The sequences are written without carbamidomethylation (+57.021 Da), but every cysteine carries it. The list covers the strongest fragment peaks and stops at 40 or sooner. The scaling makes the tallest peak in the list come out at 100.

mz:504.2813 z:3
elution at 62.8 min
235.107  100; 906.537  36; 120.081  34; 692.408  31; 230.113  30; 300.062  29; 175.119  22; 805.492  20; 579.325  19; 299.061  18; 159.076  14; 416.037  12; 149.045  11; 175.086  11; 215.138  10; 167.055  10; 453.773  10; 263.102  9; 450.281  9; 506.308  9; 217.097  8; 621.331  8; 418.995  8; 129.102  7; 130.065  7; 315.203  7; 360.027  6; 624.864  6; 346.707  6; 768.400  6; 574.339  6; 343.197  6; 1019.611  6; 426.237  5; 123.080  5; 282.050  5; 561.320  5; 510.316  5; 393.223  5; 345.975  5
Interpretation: DFTGAITLLEFKR
Assignment confidence: very high
Calculated mass: 1509.8191 Da
Precursor mass error: +1.9 ppm
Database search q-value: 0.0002
From protein: Intraflagellar transport protein 56 (Ift56, Q8BS45)
Organism: Mus musculus
Peak labels:
immonium F	120.08
int. TG	159.08
y1	175.12
int. IT	215.14
int. TGA	230.11
a2	235.11
b2	263.10
int. TGAI	343.20
y5++	346.71
y3	450.28
y7++	453.77
y8++	510.32
y10++	574.34
y4	579.33
y11++	624.86
y5	692.41
y6	805.49
y7	906.54

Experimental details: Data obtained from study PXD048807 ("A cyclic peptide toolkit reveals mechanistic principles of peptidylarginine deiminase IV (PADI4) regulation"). Species of origin: Mus musculus. The study develops cyclic peptide modulators of the citrullinating enzyme PADI4. A biotinylated inert PADI4 binder (bio-PADI4_7) or its scrambled control was used to pull down PADI4 and its interacting proteins from mouse embryonic stem cells stably expressing human PADI4. The cells were grown in serum medium or in KSR/2i medium, which activates PADI4, in triplicate. The sample: strain: E14 mouse embryonic stem cells; material: cell lysate; genotype: stable expression of human PADI4; extract: cyclic peptide pull-down. Cleavage enzyme: trypsin. Spectra from Q Exactive, fragmentation method HCD.